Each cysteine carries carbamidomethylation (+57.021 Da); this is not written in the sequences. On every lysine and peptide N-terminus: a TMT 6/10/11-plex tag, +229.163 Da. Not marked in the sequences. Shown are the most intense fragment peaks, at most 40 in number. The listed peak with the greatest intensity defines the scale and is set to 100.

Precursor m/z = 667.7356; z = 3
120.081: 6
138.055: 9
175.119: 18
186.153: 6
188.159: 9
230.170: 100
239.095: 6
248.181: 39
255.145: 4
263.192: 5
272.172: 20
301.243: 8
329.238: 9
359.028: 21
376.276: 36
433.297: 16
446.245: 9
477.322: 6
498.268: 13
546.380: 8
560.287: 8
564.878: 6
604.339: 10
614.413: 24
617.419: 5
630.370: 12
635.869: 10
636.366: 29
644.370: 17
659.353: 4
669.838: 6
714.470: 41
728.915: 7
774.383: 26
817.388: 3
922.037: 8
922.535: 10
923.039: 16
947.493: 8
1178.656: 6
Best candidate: SENVDVGKPALGK
Chance of being right: 99%
PTMs: only the fixed ones; Calculated mass: 2000.1875 Da; Mass error: -1.3 ppm; Cleavages seen: 10 of 12; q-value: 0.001; Protein's organism: Homo sapiens; Measured neutral mass: 2000.185 Da; Residues whose order the peaks leave open: S1-E2, G7-K8
Peak labels:
120.081: 6 <?>
138.055: 9 <?>
175.119: 18 <?>
186.153: 6 <?>
188.159: 9 <?>
230.170: 100 <tag ion>
239.095: 6 <?>
248.181: 39 <?>
255.145: 4 <?>
263.192: 5 <?>
272.172: 20 <?>
301.243: 8 <?>
329.238: 9 <?>
359.028: 21 <?>
376.276: 36 <y1+>
433.297: 16 <y2+>
446.245: 9 <b2+>
477.322: 6 <?>
498.268: 13 <?>
546.380: 8 <y3+>
560.287: 8 <b3+>
564.878: 6 <y7++>
604.339: 10 <?>
614.413: 24 <y8++>
617.419: 5 <y4+>
630.370: 12 <?>
635.869: 10 <?>
636.366: 29 <?>
644.370: 17 <b8++>
659.353: 4 <b4+>
669.838: 6 <?>
714.470: 41 <y5+>
728.915: 7 <?>
774.383: 26 <b5+>
817.388: 3 <?>
922.037: 8 <?>
922.535: 10 <?>
923.039: 16 <?>
947.493: 8 <?>
1178.656: 6 <?>

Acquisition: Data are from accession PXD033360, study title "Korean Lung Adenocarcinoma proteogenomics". The sample was sourced from Homo sapiens. Sample details: material: lung tissue; clinical group: never-smoker lung adenocarcinoma without EGFR or ALK alteration; extract: tryptic peptides, high-pH reversed-phase fraction, global proteome; fraction: 23. Digestion of the proteins employed trypsin. MS/MS on Q Exactive, fragmentation by HCD.